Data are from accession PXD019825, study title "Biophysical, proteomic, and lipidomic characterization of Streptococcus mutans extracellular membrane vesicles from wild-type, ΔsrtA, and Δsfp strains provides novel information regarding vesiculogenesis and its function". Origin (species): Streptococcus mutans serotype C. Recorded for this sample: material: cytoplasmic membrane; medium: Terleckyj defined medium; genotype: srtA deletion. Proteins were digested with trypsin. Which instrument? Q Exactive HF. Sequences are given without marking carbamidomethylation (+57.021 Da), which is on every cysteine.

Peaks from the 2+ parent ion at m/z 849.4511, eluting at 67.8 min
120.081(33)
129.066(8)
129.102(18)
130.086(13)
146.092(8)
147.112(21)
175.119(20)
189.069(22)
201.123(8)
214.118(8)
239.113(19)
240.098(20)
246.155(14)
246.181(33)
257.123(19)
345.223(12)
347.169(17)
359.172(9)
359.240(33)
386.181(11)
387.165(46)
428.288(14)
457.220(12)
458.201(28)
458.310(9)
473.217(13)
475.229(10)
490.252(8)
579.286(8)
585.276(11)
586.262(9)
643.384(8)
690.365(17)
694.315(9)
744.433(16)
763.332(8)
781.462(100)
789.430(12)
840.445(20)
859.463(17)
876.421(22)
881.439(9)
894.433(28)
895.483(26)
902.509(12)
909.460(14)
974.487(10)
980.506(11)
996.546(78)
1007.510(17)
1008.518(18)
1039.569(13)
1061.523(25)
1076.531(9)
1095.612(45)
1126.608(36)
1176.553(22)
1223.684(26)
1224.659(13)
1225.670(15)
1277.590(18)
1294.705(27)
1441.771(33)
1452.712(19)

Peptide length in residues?
16 amino acid residues.

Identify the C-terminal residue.
It is lysine (K).

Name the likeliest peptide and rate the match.
* GMVNAVSHLVTVEDVK, very high, 99%

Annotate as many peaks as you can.
129.102 y1-18 | 130.086 y1-17 | 147.112 y1 | 189.069 b2 | 246.181 y2 | 473.217 b5 | 490.252 y4 | 690.365 y6 | 789.430 y7 | 840.445 precursor-18^2 | 902.509 y8 | 909.460 b9 | 1008.518 b10 | 1039.569 y9 | 1126.608 y10 | 1225.670 y11 | 1452.712 b14
Probably co-isolated: QQFAQVTNPPIDAIR (2+), giving 175.119 y1 | 257.123 b2 | 359.240 y3 | 475.229 b4 | 996.546 y9 | 1095.612 y10 | 1294.705 y12 | 1441.771 y13